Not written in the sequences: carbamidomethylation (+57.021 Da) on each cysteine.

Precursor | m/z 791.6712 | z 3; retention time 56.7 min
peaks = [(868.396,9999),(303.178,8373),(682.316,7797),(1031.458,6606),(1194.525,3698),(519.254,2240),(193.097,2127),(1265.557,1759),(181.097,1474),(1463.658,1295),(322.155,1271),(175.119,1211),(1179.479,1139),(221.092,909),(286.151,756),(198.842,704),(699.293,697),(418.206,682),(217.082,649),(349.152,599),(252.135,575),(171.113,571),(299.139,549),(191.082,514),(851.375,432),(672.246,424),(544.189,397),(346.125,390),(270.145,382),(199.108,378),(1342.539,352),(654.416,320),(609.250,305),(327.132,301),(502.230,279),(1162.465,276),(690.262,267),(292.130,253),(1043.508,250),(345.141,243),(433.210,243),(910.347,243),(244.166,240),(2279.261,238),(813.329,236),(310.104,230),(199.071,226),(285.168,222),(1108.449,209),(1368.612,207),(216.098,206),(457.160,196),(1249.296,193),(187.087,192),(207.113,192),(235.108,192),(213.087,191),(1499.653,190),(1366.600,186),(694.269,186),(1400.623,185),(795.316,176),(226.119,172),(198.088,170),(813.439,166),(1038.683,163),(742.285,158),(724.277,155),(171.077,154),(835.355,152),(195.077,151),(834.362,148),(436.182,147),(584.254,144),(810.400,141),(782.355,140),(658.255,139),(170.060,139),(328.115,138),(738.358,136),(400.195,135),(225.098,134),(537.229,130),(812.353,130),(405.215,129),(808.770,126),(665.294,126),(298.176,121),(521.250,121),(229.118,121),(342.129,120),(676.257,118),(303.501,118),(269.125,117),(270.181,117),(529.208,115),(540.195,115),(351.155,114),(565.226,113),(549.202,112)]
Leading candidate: GYQSEETDPTAYYWYTDQR 0.99
Chemical formula: C106H141N25O38; Precursor error: +2.0 ppm; Share of listed intensity explained: 84%; Cleavages seen: 17 of 18; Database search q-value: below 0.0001; Order taken from the database: G1-Y2
Annotation: 175.119 = y1, 303.178 = y2, 418.206 = y3, 519.254 = y4, 682.316 = y5, 868.396 = y6, 1031.458 = y7, 1194.525 = y8, 1265.557 = y9, 1366.600 = y10, 1463.658 = y11, 221.092 = b2, 349.152 = b3, 436.182 = b4, 565.226 = b5, 694.269 = b6, 795.316 = b7, 910.347 = b8, 1108.449 = b10, 1179.479 = b11, 1342.539 = b12, 285.168 = y2-H2O, 286.151 = y2-NH3, 400.195 = y3-H2O, 502.230 = y4-NH3, 665.294 = y5-NH3, 851.375 = y6-NH3, 676.257 = b6-H2O, 193.097 = a2, 537.229 = a5, 171.113 = internal PT-CO, 181.097 = internal PT-H2O, 198.088 = internal QS-H2O, 199.071 = internal SE-H2O, 199.108 = internal PT, 207.113 = internal AY-CO, 213.087 = internal DP, 216.098 = internal QS, 217.082 = internal SE, 235.108 = internal AY, 252.135 = internal PTA-H2O, 270.145 = internal PTA, 292.130 = internal YQ, 299.139 = internal YY-CO, 327.132 = internal YY, 328.115 = internal SEE-H2O, 345.141 = internal QSE, 346.125 = internal SEE, 433.210 = internal PTAY, 584.254 = internal AYYW, 782.355 = internal PTAYYW

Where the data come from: Sample origin: Schistosoma mansoni. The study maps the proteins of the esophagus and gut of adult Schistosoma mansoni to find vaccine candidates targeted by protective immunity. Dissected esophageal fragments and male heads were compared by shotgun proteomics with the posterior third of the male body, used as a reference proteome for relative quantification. Experimental condition: material: esophageal fragment; time: adult, 45 days after mouse infection. Proteolysis was carried out with trypsin.